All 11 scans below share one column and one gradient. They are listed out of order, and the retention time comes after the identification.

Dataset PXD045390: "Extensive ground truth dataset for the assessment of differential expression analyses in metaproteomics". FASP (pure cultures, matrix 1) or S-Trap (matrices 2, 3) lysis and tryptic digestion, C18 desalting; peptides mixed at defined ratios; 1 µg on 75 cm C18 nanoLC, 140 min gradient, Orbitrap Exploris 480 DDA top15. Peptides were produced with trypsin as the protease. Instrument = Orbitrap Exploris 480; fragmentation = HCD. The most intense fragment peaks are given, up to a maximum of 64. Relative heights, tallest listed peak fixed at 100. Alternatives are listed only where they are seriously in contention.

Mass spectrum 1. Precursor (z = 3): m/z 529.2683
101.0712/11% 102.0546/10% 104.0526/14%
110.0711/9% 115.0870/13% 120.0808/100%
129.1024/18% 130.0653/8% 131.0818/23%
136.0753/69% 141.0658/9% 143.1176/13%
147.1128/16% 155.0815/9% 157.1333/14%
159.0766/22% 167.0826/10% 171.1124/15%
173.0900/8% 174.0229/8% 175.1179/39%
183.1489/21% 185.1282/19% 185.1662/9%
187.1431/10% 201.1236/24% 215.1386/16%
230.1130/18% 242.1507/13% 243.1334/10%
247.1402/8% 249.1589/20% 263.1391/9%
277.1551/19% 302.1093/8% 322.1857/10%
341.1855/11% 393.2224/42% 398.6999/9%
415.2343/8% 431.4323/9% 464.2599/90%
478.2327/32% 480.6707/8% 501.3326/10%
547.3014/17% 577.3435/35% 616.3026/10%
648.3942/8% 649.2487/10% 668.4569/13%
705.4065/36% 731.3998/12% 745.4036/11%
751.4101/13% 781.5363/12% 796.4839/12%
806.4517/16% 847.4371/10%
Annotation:
175.12  y(1) +R
322.19  y(2) +F
393.22  y(3) +A
464.26  y(4) +A
577.34  y(5) +I
705.41  y(7) +GA
806.45  y(8) +T
159.08  b(2) +GT
141.07  b(2)-H2O
649.25  b(6)-H2O
131.08  a(2)
157.13  internal AI-CO
185.13  internal AI
187.14  internal TL-CO
215.14  internal TL
230.11  internal TGA
242.15  internal GAI
102.05  imm E
120.08  imm F
136.08  imm Y
Possible identities: {"GTYDETLTGAIAAFR": "almost certain"}
Recorded at 111.3 min

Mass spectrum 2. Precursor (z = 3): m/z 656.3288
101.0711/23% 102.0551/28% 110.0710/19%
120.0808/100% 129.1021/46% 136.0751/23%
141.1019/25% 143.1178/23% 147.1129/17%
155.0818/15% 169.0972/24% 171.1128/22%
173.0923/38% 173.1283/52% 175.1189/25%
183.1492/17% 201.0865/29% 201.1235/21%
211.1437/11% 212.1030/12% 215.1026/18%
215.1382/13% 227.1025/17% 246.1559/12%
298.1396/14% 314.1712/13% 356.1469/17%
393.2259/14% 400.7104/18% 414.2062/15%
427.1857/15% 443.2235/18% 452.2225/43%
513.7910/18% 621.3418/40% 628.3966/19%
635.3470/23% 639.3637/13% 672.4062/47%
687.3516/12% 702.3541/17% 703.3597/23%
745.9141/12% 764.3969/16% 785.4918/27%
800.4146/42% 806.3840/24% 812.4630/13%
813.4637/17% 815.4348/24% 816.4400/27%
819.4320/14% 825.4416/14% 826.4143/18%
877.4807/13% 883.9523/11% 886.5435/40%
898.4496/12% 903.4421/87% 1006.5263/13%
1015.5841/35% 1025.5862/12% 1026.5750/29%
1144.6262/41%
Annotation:
175.12  y(1) +R
246.16  y(2) +A
393.23  y(3) +F
635.35  y(5) +EL
764.40  y(6) +E
877.48  y(7) +L
1006.53  y(8) +E
745.91  y(13)^2
819.43  y(14)^2 +M(ox)
883.95  y(15)^2 +E
201.09  b(2) +AE
173.09  a(2)
102.06  imm E
120.08  imm F
Possible identities: {"AEEM(ox)GVTKVELEELFAR": "almost certain"}
Likely interfering peptide: APEETIAELIAR (2+, m/z 656.86): b(2) 169.10, b(3) 298.14, b(4) 427.19, y(6) 672.41, y(7) 785.49, y(9) 1015.58, y(10) 1144.63
Recorded at 100.0 min

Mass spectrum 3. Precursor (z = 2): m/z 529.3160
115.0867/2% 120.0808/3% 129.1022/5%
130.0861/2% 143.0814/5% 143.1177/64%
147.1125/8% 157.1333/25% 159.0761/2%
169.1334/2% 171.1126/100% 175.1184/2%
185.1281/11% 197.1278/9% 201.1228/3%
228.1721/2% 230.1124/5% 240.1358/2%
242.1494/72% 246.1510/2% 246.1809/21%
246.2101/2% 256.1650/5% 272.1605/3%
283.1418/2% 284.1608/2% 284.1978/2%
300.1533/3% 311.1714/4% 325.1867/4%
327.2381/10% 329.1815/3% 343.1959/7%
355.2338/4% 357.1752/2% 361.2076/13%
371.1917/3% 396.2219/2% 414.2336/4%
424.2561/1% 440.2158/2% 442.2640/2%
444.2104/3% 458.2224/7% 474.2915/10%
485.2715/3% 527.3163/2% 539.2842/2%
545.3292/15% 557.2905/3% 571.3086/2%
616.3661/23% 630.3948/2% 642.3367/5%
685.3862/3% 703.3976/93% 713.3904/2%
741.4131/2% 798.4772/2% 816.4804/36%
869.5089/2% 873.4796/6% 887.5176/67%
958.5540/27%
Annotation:
147.11  y(1) +K
246.18  y(2) +V
361.21  y(3) +D
474.29  y(4) +I
545.33  y(5) +A
616.37  y(6) +A
703.40  y(7) +S
816.48  y(8) +L
887.52  y(9) +A
958.55  y(10) +A
171.11  b(2) +VA
242.15  b(3) +A
355.23  b(4) +L
442.26  b(5) +S
129.10  y(1)-H2O
130.09  y(1)-NH3
228.17  y(2)-H2O
343.20  y(3)-H2O
527.32  y(5)-H2O
685.39  y(7)-H2O
798.48  y(8)-H2O
869.51  y(9)-H2O
424.26  b(5)-H2O
143.12  a(2)
327.24  a(4)
115.09  internal AA-CO
143.08  internal AA
157.13  internal AL-CO
159.08  internal SA
185.13  internal AL
201.12  internal LS
230.11  internal SAA
256.17  internal AAL
272.16  internal ALS
300.15  internal AID
371.19  internal AAID
Possible identities: {"VAALSAAIDVK": "almost certain"}
Recorded at 74.3 min

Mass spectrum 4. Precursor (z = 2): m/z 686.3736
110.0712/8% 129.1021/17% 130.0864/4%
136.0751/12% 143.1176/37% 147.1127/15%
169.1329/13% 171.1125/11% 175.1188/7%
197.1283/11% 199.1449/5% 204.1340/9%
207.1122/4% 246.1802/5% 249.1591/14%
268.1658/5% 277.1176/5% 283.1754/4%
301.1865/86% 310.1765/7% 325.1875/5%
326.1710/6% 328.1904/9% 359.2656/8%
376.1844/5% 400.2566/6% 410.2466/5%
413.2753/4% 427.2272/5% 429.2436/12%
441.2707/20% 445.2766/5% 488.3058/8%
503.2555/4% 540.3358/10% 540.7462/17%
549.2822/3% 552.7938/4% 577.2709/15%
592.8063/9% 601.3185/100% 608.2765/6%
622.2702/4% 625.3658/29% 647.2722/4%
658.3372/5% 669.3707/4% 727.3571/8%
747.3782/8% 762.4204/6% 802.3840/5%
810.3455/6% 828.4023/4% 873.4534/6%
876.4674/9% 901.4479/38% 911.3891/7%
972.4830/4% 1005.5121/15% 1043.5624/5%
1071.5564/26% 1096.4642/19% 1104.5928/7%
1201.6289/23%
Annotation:
147.11  y(1) +K
204.13  y(2) +G
301.19  y(3) +P
400.26  y(4) +V
625.37  y(6) +PQ
762.42  y(7) +H
876.47  y(8) +N
1005.51  y(9) +E
503.26  y(9)^2
552.79  y(10)^2 +V
1201.63  y(11) +P
601.32  y(11)^2
171.11  b(2) +GI
268.17  b(3) +P
747.38  b(7)
972.48  b(9) +PQ
1071.56  b(10) +V
129.10  y(1)-H2O
130.09  y(1)-NH3
283.18  y(3)-H2O
592.81  y(11)-NH3^2
143.12  a(2)
1043.56  a(10)
169.13  internal PV-CO
197.13  internal PV
325.19  internal PQV
326.17  internal PVE
577.27  internal PVENH
110.07  imm H
Possible identities: {"GIPVENHPQVPGK": "almost certain"}
Recorded at 49.6 min

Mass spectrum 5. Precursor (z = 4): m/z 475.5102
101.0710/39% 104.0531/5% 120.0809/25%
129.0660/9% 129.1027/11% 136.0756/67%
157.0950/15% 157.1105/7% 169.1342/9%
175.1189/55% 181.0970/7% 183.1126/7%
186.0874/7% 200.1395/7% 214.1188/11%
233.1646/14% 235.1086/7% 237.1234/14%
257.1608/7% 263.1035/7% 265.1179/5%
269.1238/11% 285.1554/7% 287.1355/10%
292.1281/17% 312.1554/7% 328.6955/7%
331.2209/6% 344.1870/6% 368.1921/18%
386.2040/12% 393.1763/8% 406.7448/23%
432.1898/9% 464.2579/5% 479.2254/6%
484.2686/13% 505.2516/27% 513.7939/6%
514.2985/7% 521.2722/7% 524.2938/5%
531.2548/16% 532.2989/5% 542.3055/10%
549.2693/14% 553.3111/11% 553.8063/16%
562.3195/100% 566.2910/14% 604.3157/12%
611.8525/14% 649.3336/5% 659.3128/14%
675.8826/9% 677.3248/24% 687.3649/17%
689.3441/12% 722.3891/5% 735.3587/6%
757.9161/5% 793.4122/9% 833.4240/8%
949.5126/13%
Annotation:
175.12  y(1) +R
331.22  y(2) +R
406.74  y(6)^2
464.26  y(7)^2 +D
513.79  y(8)^2 +V
562.32  y(9)^2 +P
611.85  y(10)^2 +V
675.88  y(11)^2 +Q
157.10  b(2) +VG
214.12  b(3) +G
285.16  b(4) +A
386.20  b(5) +T
549.27  b(6) +Y
677.32  b(7) +Q
553.31  y(9)-H2O^2
553.81  y(9)-NH3^2
368.19  b(5)-H2O
531.25  b(6)-H2O
659.31  b(7)-H2O
129.10  a(2)
257.16  a(4)
521.27  a(6)
649.33  a(7)
129.07  internal GA
186.09  internal GGA
237.12  internal TY-CO
265.12  internal TY
287.14  internal GGAT
292.13  internal YQ
312.16  internal PVD
393.18  internal TYQ
101.07  imm Q
136.08  imm Y
514.30  y(8)^2 isotope
Possible identities: {"VGGATYQVPVDVRPERR": "almost certain"}
Recorded at 58.6 min

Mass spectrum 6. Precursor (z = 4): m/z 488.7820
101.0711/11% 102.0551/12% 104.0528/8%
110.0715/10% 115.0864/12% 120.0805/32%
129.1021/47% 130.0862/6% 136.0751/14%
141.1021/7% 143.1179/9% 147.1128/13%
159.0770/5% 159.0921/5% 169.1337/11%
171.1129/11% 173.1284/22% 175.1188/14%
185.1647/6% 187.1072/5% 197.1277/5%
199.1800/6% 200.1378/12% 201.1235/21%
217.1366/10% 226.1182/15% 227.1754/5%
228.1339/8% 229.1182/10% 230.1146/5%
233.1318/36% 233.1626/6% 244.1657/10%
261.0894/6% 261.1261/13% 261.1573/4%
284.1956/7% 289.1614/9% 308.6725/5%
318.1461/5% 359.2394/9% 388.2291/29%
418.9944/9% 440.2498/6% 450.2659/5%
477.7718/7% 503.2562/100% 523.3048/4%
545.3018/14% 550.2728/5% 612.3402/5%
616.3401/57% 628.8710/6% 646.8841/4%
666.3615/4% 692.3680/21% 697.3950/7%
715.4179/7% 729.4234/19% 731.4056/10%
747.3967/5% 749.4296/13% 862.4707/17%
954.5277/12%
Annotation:
175.12  y(1) +R
289.16  y(2) +N
388.23  y(3) +V
503.26  y(4) +D
616.34  y(5) +L
308.67  y(5)^2
729.42  y(6) +L
954.53  y(8) +PQ
477.77  y(8)^2
697.40  y(12)^2
261.13  b(2) +M(ox)L
318.15  b(3) +G
612.34  b(11)^2
197.13  b(2)-CH4SO
233.13  a(2)
284.20  internal LGL
440.25  internal PDKV
101.07  imm Q
104.05  imm M
Possible identities: {"M(ox)LGLKPDKVPQLLDVNR": "almost certain"}
Recorded at 86.8 min

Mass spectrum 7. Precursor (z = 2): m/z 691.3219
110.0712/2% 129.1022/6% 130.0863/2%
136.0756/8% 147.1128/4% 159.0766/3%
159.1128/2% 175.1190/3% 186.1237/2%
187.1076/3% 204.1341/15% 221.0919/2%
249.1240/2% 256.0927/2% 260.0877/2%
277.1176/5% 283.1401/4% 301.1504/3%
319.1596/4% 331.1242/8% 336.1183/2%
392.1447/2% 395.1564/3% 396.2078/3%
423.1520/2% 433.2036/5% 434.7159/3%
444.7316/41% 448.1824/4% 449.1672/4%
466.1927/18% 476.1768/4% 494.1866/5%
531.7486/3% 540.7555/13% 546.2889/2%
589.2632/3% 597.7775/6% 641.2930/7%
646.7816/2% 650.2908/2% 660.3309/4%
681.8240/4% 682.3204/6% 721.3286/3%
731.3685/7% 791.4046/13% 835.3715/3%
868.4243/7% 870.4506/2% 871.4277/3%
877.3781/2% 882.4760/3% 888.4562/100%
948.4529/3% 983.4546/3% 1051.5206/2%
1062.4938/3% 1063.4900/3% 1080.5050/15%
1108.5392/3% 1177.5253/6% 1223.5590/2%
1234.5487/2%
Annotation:
175.12  y(1) +R
791.40  y(6)
396.21  y(6)^2
888.46  y(7) +P
444.73  y(7)^2
1051.52  y(8) +Y
1108.54  y(9) +G
1223.56  y(10) +D
159.08  b(2) +AS
331.12  b(4) +DG
494.19  b(5) +Y
870.45  y(7)-H2O
871.43  y(7)-NH3
256.09  b(3)-H2O
476.18  b(5)-H2O
466.19  a(5)
682.32  prec-H2O^2
221.09  internal GY
260.09  internal SDG
336.12  internal DGY
423.15  internal SDGY
136.08  imm Y
Possible identities: {"ASDGYPPYNIER": "almost certain"}
Recorded at 65.2 min

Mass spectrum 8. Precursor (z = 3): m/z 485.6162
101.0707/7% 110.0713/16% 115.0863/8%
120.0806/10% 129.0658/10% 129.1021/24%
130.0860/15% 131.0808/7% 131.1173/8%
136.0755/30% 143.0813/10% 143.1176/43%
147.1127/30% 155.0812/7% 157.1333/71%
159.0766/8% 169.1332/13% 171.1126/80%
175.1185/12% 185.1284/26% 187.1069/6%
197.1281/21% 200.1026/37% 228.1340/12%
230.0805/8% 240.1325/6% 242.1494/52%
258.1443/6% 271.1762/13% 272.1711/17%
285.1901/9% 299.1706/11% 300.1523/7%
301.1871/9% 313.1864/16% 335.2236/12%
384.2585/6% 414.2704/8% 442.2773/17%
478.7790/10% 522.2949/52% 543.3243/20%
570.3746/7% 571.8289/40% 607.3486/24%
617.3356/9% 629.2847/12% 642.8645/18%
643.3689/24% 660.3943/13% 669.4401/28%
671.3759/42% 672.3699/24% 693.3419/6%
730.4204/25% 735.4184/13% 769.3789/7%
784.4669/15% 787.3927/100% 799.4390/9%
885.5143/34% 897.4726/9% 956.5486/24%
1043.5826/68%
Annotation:
147.11  y(1) +K
414.27  y(4) +PAV
570.37  y(5) +R
669.44  y(6) +V
335.22  y(6)^2
784.47  y(7) +D
885.51  y(8) +T
956.55  y(9) +A
478.78  y(9)^2
1043.58  y(10) +S
522.29  y(10)^2
571.83  y(11)^2 +V
607.35  y(12)^2 +A
642.86  y(13)^2 +A
171.11  b(2) +LG
242.15  b(3) +A
313.19  b(4) +A
671.38  b(8)
129.10  y(1)-H2O
130.09  y(1)-NH3
143.12  a(2)
285.19  a(4)
101.07  internal GA-CO
115.09  internal AA-CO
129.07  internal GA
131.08  internal SA-CO
143.08  internal AA
159.08  internal SA
187.11  internal VS
200.10  internal GAA
240.13  internal AVS-H2O
258.14  internal AVS
299.17  internal GAAV
643.37  y(13)^2 isotope
Possible identities: {"LGAAVSATDVRPAVK": "almost certain"}
Recorded at 56.1 min

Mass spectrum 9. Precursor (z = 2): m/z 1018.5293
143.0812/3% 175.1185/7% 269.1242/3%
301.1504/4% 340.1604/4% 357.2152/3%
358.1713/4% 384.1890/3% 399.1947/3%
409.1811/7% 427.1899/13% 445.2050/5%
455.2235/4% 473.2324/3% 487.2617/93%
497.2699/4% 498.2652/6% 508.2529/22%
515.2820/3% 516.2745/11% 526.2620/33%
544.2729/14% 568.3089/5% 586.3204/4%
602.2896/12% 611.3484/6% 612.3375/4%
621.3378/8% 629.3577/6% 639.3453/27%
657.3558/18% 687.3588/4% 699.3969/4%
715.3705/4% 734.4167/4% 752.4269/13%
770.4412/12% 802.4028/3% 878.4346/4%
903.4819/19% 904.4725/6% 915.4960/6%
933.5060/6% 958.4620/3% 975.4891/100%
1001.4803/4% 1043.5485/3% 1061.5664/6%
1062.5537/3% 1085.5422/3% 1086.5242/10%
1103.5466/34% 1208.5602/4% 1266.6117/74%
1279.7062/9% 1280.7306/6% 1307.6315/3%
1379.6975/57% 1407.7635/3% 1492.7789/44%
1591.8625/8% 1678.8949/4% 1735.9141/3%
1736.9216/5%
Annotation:
175.12  y(1) +R
487.26  y(4) +PSQ
602.29  y(5) +D
715.37  y(6) +L
878.43  y(7) +Y
975.49  y(8) +P
1103.55  y(9) +Q
1266.61  y(10) +Y
1379.70  y(11) +I
1492.78  y(12) +I
1591.86  y(13) +V
1678.89  y(14) +S
1735.91  y(15) +G
143.08  b(2) +AA
301.15  b(4) +GT
358.17  b(5) +G
445.21  b(6) +S
544.27  b(7) +V
657.36  b(8) +I
770.44  b(9) +I
933.51  b(10) +Y
1061.57  b(11) +Q
958.46  y(8)-NH3
1085.54  y(9)-H2O
1086.52  y(9)-NH3
340.16  b(5)-H2O
427.19  b(6)-H2O
526.26  b(7)-H2O
639.35  b(8)-H2O
752.43  b(9)-H2O
915.50  b(10)-H2O
1043.55  b(11)-H2O
516.27  a(7)
629.36  a(8)
357.22  internal GSVI
1736.92  y(15) isotope
Possible identities: {"AAGTGSVIIYQPYLDPSQR": "almost certain"}
Recorded at 101.7 min

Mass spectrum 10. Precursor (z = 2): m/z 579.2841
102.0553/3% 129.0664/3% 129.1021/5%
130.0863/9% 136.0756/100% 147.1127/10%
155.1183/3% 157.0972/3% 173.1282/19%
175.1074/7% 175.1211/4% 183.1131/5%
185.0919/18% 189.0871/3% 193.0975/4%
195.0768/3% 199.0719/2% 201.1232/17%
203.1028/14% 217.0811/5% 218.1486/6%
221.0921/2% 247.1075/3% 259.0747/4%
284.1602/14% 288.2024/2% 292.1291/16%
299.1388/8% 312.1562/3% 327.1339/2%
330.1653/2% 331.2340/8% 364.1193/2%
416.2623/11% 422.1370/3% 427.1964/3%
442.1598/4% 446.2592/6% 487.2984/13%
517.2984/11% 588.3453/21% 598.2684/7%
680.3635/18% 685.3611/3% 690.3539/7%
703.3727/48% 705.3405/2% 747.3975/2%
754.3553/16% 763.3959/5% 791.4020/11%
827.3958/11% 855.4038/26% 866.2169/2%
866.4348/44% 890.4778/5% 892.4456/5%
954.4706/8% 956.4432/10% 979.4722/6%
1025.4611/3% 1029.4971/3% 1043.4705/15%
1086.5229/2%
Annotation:
175.12  y(1) +R
288.20  y(2) +L
416.26  y(4) +GA
487.30  y(5) +A
588.35  y(6) +T
703.37  y(7) +D
866.43  y(8) +Y
1029.50  y(9) +Y
1086.52  y(10) +G
129.07  b(2) +AG
292.13  b(3) +Y
685.36  y(7)-H2O
189.09  internal DT-CO
193.10  internal GY-CO
199.07  internal DT-H2O
217.08  internal DT
221.09  internal GY
299.14  internal YY-CO
327.13  internal YY
442.16  internal YYD
136.08  imm Y
Possible identities: {"AGYYDTAGALR": "almost certain"}
Likely interfering peptide: LSEM(ox)YADLAK (2+, m/z 578.78): y(1) 147.11, b(2) 201.12, y(2) 218.15, b(3) 330.17, y(3) 331.23, y(4) 446.26, y(5) 517.30, y(6) 680.36, y(7) 827.40, y(8) 956.44, y(9) 1043.47
Recorded at 60.9 min

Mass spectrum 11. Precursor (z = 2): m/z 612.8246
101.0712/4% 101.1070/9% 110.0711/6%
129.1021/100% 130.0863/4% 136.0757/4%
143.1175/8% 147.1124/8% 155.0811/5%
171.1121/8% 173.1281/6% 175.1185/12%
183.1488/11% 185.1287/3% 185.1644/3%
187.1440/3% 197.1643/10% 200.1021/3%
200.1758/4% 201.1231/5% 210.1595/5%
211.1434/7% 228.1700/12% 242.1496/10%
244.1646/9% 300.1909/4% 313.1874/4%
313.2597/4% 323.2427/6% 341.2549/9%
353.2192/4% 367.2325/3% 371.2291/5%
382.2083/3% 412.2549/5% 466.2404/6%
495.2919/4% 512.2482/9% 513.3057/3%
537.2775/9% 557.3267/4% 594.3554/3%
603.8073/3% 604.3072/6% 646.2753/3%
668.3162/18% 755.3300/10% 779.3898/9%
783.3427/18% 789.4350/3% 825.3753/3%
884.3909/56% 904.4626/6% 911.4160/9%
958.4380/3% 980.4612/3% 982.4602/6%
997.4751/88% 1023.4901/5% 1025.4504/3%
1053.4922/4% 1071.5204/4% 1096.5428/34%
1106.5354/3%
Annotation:
175.12  y(1) +R
466.24  y(4) +GYA
537.28  y(5) +A
668.32  y(6) +M
783.34  y(7) +D
884.39  y(8) +T
997.48  y(9) +I
1096.54  y(10) +V
228.17  b(2) +KV
341.25  b(3) +I
557.33  b(5) +TD
210.16  b(2)-H2O
211.14  b(2)-NH3
323.24  b(3)-H2O
101.11  a(1)
200.18  a(2)
313.26  a(3)
604.31  prec-NH3^2
136.08  imm Y
Possible identities: {"KVITDMAGYAR": "almost certain"}
Recorded at 52.5 min